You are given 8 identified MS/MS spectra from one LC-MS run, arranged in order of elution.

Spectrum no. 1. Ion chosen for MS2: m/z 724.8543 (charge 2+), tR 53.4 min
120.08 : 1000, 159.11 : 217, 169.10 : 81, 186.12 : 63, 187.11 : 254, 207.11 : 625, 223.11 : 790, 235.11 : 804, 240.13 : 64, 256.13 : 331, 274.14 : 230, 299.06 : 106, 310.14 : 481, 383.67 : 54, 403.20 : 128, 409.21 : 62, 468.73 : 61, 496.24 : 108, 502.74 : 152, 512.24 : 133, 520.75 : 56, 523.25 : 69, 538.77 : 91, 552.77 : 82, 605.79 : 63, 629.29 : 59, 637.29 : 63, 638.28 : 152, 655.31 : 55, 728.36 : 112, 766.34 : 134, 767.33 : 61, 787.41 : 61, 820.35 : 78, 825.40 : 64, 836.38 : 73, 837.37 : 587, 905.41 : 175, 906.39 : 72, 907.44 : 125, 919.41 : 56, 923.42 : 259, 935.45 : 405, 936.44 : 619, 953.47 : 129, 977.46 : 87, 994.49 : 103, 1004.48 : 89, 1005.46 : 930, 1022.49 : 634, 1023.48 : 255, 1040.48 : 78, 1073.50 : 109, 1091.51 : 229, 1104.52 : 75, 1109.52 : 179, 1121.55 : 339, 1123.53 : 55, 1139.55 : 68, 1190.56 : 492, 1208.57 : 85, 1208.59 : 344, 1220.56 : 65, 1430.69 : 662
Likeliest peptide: QPGKEDQAVSVSFG (0.85)
Cleavages seen: 5 of 13
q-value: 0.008
Precursor neutral mass: 1447.694 Da
Assigned peaks:
120.08 : 1000 imm(F), 159.11 : 217 internal VS-CO, 169.10 : 81 internal VS-H2O, 186.12 : 63 internal GK, 187.11 : 254 internal VS, 207.11 : 625 internal SF-CO, 223.11 : 790 y2, 235.11 : 804 internal SF, 240.13 : 64 none, 256.13 : 331 internal SVS-H2O, 274.14 : 230 internal SVS, 299.06 : 106 none, 310.14 : 481 y3, 383.67 : 54 b7-NH3²⁺, 403.20 : 128 none, 409.21 : 62 y4, 468.73 : 61 b9-NH3²⁺, 496.24 : 108 y5, 502.74 : 152 none, 512.24 : 133 b10-NH3²⁺, 520.75 : 56 b10²⁺, 523.25 : 69 b5-NH3, 538.77 : 91 none, 552.77 : 82 none, 605.79 : 63 none, 629.29 : 59 none, 637.29 : 63 b6-H2O, 638.28 : 152 b6-NH3, 655.31 : 55 b6, 728.36 : 112 none, 766.34 : 134 b7-NH3, 767.33 : 61 none, 787.41 : 61 none, 820.35 : 78 none, 825.40 : 64 none, 836.38 : 73 b8-H2O, 837.37 : 587 b8-NH3, 905.41 : 175 none, 906.39 : 72 none, 907.44 : 125 none, 919.41 : 56 none, 923.42 : 259 none, 935.45 : 405 b9-H2O, 936.44 : 619 b9-NH3, 953.47 : 129 b9, 977.46 : 87 none, 994.49 : 103 none, 1004.48 : 89 none, 1005.46 : 930 none, 1022.49 : 634 b10-H2O, 1023.48 : 255 b10-NH3, 1040.48 : 78 b10, 1073.50 : 109 none, 1091.51 : 229 none, 1104.52 : 75 none, 1109.52 : 179 none, 1121.55 : 339 b11-H2O, 1123.53 : 55 none, 1139.55 : 68 b11, 1190.56 : 492 none, 1208.57 : 85 none, 1208.59 : 344 b12-H2O, 1220.56 : 65 none, 1430.69 : 662 none

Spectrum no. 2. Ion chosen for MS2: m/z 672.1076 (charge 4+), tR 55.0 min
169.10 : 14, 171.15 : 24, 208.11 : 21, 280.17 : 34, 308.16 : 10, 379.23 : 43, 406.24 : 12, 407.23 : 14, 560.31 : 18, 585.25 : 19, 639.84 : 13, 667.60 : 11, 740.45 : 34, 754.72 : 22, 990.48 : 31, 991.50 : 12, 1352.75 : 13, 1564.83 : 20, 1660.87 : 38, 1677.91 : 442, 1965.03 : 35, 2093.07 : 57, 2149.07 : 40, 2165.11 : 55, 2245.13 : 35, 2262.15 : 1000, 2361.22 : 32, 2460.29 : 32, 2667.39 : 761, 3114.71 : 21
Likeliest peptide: QPVVPAEATDPVEQRAQEAPRRQL (0.90)
Cleavages seen: 8 of 23
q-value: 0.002
Protein's organism: Mus musculus
Precursor neutral mass: 2684.401 Da
Assigned peaks:
169.10 : 14 internal PA, 171.15 : 24 none, 208.11 : 21 b2-H2O, 280.17 : 34 none, 308.16 : 10 b3-NH3, 379.23 : 43 none, 406.24 : 12 b4-H2O, 407.23 : 14 b4-NH3, 560.31 : 18 none, 585.25 : 19 internal PAEATD, 639.84 : 13 none, 667.60 : 11 precursor-H2O⁴⁺, 740.45 : 34 y6, 754.72 : 22 y20³⁺, 990.48 : 31 b10-H2O, 991.50 : 12 none, 1352.75 : 13 y11, 1564.83 : 20 none, 1660.87 : 38 y14-NH3, 1677.91 : 442 y14, 1965.03 : 35 y17, 2093.07 : 57 none, 2149.07 : 40 none, 2165.11 : 55 y19, 2245.13 : 35 y20-NH3, 2262.15 : 1000 y20, 2361.22 : 32 y21, 2460.29 : 32 y22, 2667.39 : 761 none, 3114.71 : 21 none

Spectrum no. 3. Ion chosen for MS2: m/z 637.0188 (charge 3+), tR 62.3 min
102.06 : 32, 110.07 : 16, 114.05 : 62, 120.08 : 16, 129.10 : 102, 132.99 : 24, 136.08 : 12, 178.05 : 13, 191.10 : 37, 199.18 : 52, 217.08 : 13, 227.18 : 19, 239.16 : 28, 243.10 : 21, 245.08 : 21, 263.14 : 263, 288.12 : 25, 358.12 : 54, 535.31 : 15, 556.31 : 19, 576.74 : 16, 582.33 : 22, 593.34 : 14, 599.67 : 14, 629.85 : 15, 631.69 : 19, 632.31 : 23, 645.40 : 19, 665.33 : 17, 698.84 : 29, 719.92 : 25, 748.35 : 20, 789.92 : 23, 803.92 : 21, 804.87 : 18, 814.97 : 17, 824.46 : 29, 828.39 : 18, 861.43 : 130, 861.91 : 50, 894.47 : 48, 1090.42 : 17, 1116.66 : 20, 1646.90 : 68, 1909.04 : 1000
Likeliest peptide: [Acetyl]-AEDIKTKIKNYKTAPF (0.90)
Cleavages seen: 6 of 15
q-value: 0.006
Protein's organism: Mus musculus
Precursor neutral mass: 1908.035 Da
Assigned peaks:
102.06 : 32 imm(E), 110.07 : 16 none, 114.05 : 62 b1, 120.08 : 16 imm(F), 129.10 : 102 none, 132.99 : 24 none, 136.08 : 12 imm(Y), 178.05 : 13 none, 191.10 : 37 none, 199.18 : 52 none, 217.08 : 13 none, 227.18 : 19 none, 239.16 : 28 none, 243.10 : 21 b2, 245.08 : 21 none, 263.14 : 263 y2, 288.12 : 25 none, 358.12 : 54 b3, 535.31 : 15 b9²⁺, 556.31 : 19 none, 576.74 : 16 none, 582.33 : 22 none, 593.34 : 14 none, 599.67 : 14 none, 629.85 : 15 none, 631.69 : 19 none, 632.31 : 23 none, 645.40 : 19 none, 665.33 : 17 none, 698.84 : 29 none, 719.92 : 25 y12²⁺, 748.35 : 20 none, 789.92 : 23 none, 803.92 : 21 none, 804.87 : 18 none, 814.97 : 17 b14-H2O²⁺, 824.46 : 29 none, 828.39 : 18 none, 861.43 : 130 none, 861.91 : 50 none, 894.47 : 48 none, 1090.42 : 17 none, 1116.66 : 20 none, 1646.90 : 68 b14, 1909.04 : 1000 precursor

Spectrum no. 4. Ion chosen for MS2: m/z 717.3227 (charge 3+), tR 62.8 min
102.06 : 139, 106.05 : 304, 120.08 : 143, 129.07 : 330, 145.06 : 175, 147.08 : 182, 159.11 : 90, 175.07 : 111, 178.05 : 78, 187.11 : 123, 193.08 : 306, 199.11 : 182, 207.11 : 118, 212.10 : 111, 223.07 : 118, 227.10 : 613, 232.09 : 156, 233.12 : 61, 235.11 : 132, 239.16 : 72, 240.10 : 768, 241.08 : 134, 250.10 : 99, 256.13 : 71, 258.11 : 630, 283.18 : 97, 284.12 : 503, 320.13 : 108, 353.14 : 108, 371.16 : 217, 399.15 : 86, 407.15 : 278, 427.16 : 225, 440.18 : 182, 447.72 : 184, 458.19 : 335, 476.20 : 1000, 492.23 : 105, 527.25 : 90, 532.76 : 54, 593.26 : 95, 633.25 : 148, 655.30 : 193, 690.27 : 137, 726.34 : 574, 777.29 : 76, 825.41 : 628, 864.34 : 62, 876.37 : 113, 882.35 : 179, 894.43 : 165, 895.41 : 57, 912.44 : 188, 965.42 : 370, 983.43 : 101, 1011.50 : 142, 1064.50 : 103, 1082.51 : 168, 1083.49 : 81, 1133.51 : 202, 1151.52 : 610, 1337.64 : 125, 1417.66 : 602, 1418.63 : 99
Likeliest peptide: EQPGKEDQAVSVSFGDPEGSS (0.90)
Cleavages seen: 8 of 20
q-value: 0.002
Precursor neutral mass: 2148.946 Da
Assigned peaks:
102.06 : 139 a1, 106.05 : 304 y1, 120.08 : 143 imm(F), 129.07 : 330 none, 145.06 : 175 internal GS, 147.08 : 182 none, 159.11 : 90 internal VS-CO, 175.07 : 111 y2-H2O, 178.05 : 78 none, 187.11 : 123 internal VS, 193.08 : 306 y2, 199.11 : 182 internal PE-CO, 207.11 : 118 internal SF-CO, 212.10 : 111 none, 223.07 : 118 none, 227.10 : 613 internal PE, 232.09 : 156 y3-H2O, 233.12 : 61 none, 235.11 : 132 internal SF, 239.16 : 72 none, 240.10 : 768 b2-H2O, 241.08 : 134 b2-NH3, 250.10 : 99 y3, 256.13 : 71 none, 258.11 : 630 b2, 283.18 : 97 internal PGK, 284.12 : 503 internal PEG, 320.13 : 108 internal FGD, 353.14 : 108 none, 371.16 : 217 internal PEGS, 399.15 : 86 internal GDPE, 407.15 : 278 internal SFGD, 427.16 : 225 none, 440.18 : 182 none, 447.72 : 184 none, 458.19 : 335 y5-H2O, 476.20 : 1000 y5, 492.23 : 105 b9²⁺, 527.25 : 90 internal PGKED, 532.76 : 54 b10-H2O²⁺, 593.26 : 95 none, 633.25 : 148 none, 655.30 : 193 internal PGKEDQ, 690.27 : 137 none, 726.34 : 574 none, 777.29 : 76 none, 825.41 : 628 none, 864.34 : 62 y9-H2O, 876.37 : 113 none, 882.35 : 179 y9, 894.43 : 165 none, 895.41 : 57 none, 912.44 : 188 none, 965.42 : 370 none, 983.43 : 101 none, 1011.50 : 142 none, 1064.50 : 103 b10-H2O, 1082.51 : 168 b10, 1083.49 : 81 none, 1133.51 : 202 none, 1151.52 : 610 none, 1337.64 : 125 b13-H2O, 1417.66 : 602 none, 1418.63 : 99 none

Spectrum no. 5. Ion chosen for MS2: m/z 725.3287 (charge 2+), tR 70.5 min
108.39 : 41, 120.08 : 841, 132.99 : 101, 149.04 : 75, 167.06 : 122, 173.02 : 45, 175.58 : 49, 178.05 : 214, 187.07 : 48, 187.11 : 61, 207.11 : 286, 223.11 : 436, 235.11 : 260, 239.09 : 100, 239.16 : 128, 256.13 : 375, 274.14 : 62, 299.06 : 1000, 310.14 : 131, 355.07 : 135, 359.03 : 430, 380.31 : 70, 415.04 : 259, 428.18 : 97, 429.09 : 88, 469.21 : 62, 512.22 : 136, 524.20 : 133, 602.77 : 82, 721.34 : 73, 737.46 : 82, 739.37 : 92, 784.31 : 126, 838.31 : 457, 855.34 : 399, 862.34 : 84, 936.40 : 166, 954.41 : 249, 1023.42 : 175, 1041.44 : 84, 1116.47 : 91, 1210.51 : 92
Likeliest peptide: QPGEEDQAVSVSFG (0.90)
Cleavages seen: 6 of 13
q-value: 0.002
Precursor neutral mass: 1448.643 Da
Assigned peaks:
108.39 : 41 none, 120.08 : 841 imm(F), 132.99 : 101 none, 149.04 : 75 none, 167.06 : 122 none, 173.02 : 45 none, 175.58 : 49 none, 178.05 : 214 none, 187.07 : 48 internal GE, 187.11 : 61 internal VS, 207.11 : 286 internal SF-CO, 223.11 : 436 y2, 235.11 : 260 internal SF, 239.09 : 100 none, 239.16 : 128 none, 256.13 : 375 internal SVS-H2O, 274.14 : 62 internal SVS, 299.06 : 1000 none, 310.14 : 131 y3, 355.07 : 135 none, 359.03 : 430 none, 380.31 : 70 none, 415.04 : 259 none, 428.18 : 97 none, 429.09 : 88 none, 469.21 : 62 none, 512.22 : 136 none, 524.20 : 133 b5-NH3, 602.77 : 82 none, 721.34 : 73 none, 737.46 : 82 none, 739.37 : 92 none, 784.31 : 126 b7, 838.31 : 457 b8-NH3, 855.34 : 399 b8, 862.34 : 84 none, 936.40 : 166 b9-H2O, 954.41 : 249 b9, 1023.42 : 175 none, 1041.44 : 84 b10, 1116.47 : 91 none, 1210.51 : 92 b12-NH3

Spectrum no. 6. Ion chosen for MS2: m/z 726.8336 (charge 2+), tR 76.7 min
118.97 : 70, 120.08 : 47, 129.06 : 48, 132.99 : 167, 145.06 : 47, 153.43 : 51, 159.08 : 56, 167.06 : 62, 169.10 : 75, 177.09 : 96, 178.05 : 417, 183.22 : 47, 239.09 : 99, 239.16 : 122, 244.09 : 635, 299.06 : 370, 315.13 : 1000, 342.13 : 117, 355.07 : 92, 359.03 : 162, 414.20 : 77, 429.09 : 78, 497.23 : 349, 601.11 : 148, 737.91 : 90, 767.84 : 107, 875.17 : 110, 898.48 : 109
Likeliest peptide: DQAVSISFGGQEGSA (0.90)
Cleavages seen: 4 of 14
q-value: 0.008
Precursor neutral mass: 1451.653 Da
Assigned peaks:
118.97 : 70 none, 120.08 : 47 imm(F), 129.06 : 48 none, 132.99 : 167 none, 145.06 : 47 none, 153.43 : 51 none, 159.08 : 56 y2-H2O, 167.06 : 62 none, 169.10 : 75 none, 177.09 : 96 y2, 178.05 : 417 none, 183.22 : 47 none, 239.09 : 99 none, 239.16 : 122 none, 244.09 : 635 b2, 299.06 : 370 none, 315.13 : 1000 b3, 342.13 : 117 none, 355.07 : 92 none, 359.03 : 162 none, 414.20 : 77 b4, 429.09 : 78 none, 497.23 : 349 none, 601.11 : 148 none, 737.91 : 90 none, 767.84 : 107 none, 875.17 : 110 none, 898.48 : 109 none

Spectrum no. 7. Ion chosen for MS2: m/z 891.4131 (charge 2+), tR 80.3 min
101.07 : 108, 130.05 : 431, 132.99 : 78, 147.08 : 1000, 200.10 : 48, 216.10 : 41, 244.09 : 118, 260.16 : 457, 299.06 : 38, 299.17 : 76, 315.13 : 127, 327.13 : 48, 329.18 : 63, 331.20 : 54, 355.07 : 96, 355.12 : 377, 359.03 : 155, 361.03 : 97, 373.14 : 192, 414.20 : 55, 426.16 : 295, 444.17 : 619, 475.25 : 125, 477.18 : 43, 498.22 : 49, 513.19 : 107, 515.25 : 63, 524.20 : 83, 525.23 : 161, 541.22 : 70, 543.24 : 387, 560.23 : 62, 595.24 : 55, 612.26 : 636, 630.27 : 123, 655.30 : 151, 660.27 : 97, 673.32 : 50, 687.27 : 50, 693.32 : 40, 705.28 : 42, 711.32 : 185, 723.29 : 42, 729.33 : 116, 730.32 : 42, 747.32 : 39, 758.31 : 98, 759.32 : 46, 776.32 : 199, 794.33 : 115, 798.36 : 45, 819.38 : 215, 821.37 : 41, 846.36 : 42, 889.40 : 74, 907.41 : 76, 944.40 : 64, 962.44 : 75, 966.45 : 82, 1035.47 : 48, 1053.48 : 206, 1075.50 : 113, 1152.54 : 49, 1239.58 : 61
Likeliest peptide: EDQAVSVSFGGTEGSALQ (0.99)
Cleavages seen: 11 of 17
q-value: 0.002
Precursor neutral mass: 1780.812 Da
Assigned peaks:
101.07 : 108 imm(Q), 130.05 : 431 y1-NH3, 132.99 : 78 none, 147.08 : 1000 y1, 200.10 : 48 internal QA, 216.10 : 41 internal GGT, 244.09 : 118 internal DQ, 260.16 : 457 y2, 299.06 : 38 none, 299.17 : 76 internal QAV, 315.13 : 127 internal DQA, 327.13 : 48 none, 329.18 : 63 internal GSAL, 331.20 : 54 y3, 355.07 : 96 none, 355.12 : 377 b3-H2O, 359.03 : 155 none, 361.03 : 97 none, 373.14 : 192 b3, 414.20 : 55 internal DQAV, 426.16 : 295 b4-H2O, 444.17 : 619 b4, 475.25 : 125 y5, 477.18 : 43 none, 498.22 : 49 none, 513.19 : 107 none, 515.25 : 63 a5, 524.20 : 83 none, 525.23 : 161 b5-H2O, 541.22 : 70 none, 543.24 : 387 b5, 560.23 : 62 none, 595.24 : 55 none, 612.26 : 636 b6-H2O, 630.27 : 123 b6, 655.30 : 151 none, 660.27 : 97 none, 673.32 : 50 none, 687.27 : 50 none, 693.32 : 40 none, 705.28 : 42 none, 711.32 : 185 b7-H2O, 723.29 : 42 none, 729.33 : 116 none, 730.32 : 42 none, 747.32 : 39 none, 758.31 : 98 none, 759.32 : 46 none, 776.32 : 199 none, 794.33 : 115 none, 798.36 : 45 b8-H2O, 819.38 : 215 y9, 821.37 : 41 none, 846.36 : 42 none, 889.40 : 74 none, 907.41 : 76 none, 944.40 : 64 none, 962.44 : 75 none, 966.45 : 82 y10, 1035.47 : 48 y11-H2O, 1053.48 : 206 y11, 1075.50 : 113 none, 1152.54 : 49 y12, 1239.58 : 61 y13

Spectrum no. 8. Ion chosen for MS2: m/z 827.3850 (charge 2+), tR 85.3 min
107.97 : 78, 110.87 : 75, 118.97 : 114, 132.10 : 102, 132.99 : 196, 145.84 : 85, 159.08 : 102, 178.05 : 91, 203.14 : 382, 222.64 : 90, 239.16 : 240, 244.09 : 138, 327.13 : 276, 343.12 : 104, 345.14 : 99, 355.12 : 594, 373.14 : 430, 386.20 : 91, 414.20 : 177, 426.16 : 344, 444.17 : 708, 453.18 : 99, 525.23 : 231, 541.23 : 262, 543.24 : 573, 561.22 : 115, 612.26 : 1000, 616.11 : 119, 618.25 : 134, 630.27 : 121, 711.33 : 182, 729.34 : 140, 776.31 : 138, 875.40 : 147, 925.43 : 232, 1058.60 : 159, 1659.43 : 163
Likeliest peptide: EDQAVSVSFGGTEGSAL (0.90)
Cleavages seen: 7 of 16
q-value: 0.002
Precursor neutral mass: 1652.755 Da
Assigned peaks:
107.97 : 78 none, 110.87 : 75 none, 118.97 : 114 none, 132.10 : 102 y1, 132.99 : 196 none, 145.84 : 85 none, 159.08 : 102 internal GT, 178.05 : 91 none, 203.14 : 382 y2, 222.64 : 90 none, 239.16 : 240 none, 244.09 : 138 internal DQ, 327.13 : 276 none, 343.12 : 104 none, 345.14 : 99 a3, 355.12 : 594 b3-H2O, 373.14 : 430 b3, 386.20 : 91 internal QAVS, 414.20 : 177 internal DQAV, 426.16 : 344 b4-H2O, 444.17 : 708 b4, 453.18 : 99 none, 525.23 : 231 b5-H2O, 541.23 : 262 none, 543.24 : 573 b5, 561.22 : 115 none, 612.26 : 1000 b6-H2O, 616.11 : 119 none, 618.25 : 134 none, 630.27 : 121 b6, 711.33 : 182 b7-H2O, 729.34 : 140 b7, 776.31 : 138 none, 875.40 : 147 none, 925.43 : 232 y10, 1058.60 : 159 none, 1659.43 : 163 none

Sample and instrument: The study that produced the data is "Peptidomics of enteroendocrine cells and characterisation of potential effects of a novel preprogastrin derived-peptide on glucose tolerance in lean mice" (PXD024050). Sample source (organism): Mus musculus. Peptidomics of mouse enteroendocrine cells (FACS-purified NeuroD1/YFP-positive cells), gastrointestinal tissue and primary intestinal culture supernatants to identify novel gut-derived peptides. Designs include regional comparison along the gut, basal versus forskolin/IBMX/glucose-stimulated secretion, and lean versus high fat diet-fed mice. Selected candidate peptides were then tested in vivo for effects on glucose tolerance. The peptides under study were measured in the absence of a protease digestion step. Acquired on Q Exactive.